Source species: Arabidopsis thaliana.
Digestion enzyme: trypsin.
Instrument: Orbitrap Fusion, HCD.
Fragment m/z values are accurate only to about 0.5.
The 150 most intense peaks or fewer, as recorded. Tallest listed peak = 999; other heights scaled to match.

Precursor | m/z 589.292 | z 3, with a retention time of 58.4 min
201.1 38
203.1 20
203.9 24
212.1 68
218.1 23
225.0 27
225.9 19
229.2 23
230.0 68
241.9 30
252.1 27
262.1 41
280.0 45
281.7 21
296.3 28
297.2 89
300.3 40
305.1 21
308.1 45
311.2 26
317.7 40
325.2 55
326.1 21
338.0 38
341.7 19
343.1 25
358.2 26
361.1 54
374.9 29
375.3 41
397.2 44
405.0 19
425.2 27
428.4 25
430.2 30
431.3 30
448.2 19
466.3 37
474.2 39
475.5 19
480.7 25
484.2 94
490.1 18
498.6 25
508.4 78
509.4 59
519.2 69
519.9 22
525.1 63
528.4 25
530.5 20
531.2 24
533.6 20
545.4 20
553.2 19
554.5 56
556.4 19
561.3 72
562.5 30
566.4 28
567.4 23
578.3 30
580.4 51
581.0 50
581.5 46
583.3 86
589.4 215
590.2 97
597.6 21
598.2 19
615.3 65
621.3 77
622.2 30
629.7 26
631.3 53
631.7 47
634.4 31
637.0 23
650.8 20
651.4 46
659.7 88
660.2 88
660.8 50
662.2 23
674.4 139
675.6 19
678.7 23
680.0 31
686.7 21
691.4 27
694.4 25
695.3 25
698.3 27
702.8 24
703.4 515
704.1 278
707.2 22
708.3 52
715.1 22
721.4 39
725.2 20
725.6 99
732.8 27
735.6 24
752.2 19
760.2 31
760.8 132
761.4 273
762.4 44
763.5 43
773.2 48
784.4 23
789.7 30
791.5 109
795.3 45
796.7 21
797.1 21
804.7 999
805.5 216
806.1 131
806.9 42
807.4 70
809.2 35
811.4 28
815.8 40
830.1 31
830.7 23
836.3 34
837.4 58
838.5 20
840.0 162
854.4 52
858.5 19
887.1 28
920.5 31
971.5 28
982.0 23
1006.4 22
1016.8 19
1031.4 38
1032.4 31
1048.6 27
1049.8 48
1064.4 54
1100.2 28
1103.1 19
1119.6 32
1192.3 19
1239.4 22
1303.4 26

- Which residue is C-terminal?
  Arginine, R.

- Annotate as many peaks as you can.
  361.1 b4+; 583.3 precursor-H2O+++; 659.7 y11++; 703.4 y12++; 760.8 y13++; 791.5 y6+; 804.7 y14++; 840.0 y15++; 920.5 y7+; 1048.6 y8+

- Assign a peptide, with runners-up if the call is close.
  {"SASDSGGRQEGLLWFR": 0.99}

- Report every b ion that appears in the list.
  b4.

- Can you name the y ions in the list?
  y6, y7, y8, y11, y12, y13, y14 and y15.

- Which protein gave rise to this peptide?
  Probable protein phosphatase 2C 64 (PP2C64, Q5PNS9), residues 23 to 38.